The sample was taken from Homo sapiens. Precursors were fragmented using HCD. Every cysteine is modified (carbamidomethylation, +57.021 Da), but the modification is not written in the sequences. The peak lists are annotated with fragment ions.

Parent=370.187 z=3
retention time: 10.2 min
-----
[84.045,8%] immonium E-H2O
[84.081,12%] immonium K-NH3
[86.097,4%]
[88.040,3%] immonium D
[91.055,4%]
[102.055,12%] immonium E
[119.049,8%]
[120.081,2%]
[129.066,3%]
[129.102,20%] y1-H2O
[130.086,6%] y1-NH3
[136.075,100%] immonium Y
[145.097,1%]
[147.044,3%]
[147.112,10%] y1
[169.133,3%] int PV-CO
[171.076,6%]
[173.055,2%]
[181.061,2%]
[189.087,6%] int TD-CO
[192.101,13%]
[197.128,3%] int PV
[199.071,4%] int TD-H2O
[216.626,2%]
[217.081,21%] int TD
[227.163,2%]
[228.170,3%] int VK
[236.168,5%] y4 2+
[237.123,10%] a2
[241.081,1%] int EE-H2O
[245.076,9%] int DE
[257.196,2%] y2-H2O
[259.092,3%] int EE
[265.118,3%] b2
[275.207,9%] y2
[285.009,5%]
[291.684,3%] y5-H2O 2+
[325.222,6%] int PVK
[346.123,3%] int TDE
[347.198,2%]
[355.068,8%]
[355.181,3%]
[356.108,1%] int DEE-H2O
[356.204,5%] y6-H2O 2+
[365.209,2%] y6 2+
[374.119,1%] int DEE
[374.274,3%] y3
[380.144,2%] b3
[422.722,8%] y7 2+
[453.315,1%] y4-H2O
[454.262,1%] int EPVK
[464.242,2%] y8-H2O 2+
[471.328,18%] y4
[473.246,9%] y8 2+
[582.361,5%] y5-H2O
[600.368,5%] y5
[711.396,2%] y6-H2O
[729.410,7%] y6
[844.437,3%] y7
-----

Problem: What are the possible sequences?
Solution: YTDEEPVKK
Est. probability: 0.90